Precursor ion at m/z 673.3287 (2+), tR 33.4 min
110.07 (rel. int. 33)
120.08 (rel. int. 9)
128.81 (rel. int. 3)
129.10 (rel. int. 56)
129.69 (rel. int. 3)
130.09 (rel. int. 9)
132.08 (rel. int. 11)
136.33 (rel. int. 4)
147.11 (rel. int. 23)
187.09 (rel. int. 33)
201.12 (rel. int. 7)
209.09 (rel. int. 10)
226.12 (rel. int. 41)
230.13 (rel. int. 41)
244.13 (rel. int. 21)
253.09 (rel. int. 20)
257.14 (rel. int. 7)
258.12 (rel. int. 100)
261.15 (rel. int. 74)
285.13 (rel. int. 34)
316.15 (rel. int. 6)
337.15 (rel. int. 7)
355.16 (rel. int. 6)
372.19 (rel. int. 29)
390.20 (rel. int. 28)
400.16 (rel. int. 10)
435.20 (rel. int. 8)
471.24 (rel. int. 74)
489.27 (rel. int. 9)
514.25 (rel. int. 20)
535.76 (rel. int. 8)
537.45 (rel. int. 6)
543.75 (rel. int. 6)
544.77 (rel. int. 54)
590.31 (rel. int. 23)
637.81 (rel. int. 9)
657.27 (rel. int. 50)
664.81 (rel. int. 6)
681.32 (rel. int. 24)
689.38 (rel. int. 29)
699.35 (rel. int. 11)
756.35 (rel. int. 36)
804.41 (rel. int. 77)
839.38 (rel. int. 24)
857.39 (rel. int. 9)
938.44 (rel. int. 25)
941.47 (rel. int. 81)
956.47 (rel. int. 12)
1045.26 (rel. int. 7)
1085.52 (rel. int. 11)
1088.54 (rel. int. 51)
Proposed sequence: AWFHDVTVENK 0.99
Modified residues: none; Molecular formula: C62H88N16O18; Calculated monoisotopic mass: 1344.6463 Da; Cleavages seen: 10 of 10; Protein match: Gamma-aminobutyric acid receptor subunit delta (GABRD, O14764); Residues: 132-142; Taxon: Homo sapiens; Order not fixed by the main ion series: none
Fragment ions:
258.12: b2
941.47: y8
804.41: y7
261.15: y2
471.24: y8++
129.10: y1-H2O
544.77: y9++
1088.54: y9
657.27: b5
230.13: a2
756.35: b6
285.13: int. FH
110.07: immonium H
372.19: y3-H2O
689.38: y6
390.20: y3
938.44: b8-H2O
839.38: b7-H2O
147.11: y1
590.31: y5
244.13: y2-NH3
253.09: int. HD
956.47: b8
400.16: int. FHD
637.81: y10++
857.39: b7
489.27: y4
130.09: y1-NH3
120.08: immonium F
535.76: y9-H2O++
257.14: int. FH-CO
201.12: int. VT
316.15: int. DVT
664.81: prec-NH3++

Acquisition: Material from Homo sapiens was analysed. How were the ions fragmented? By HCD.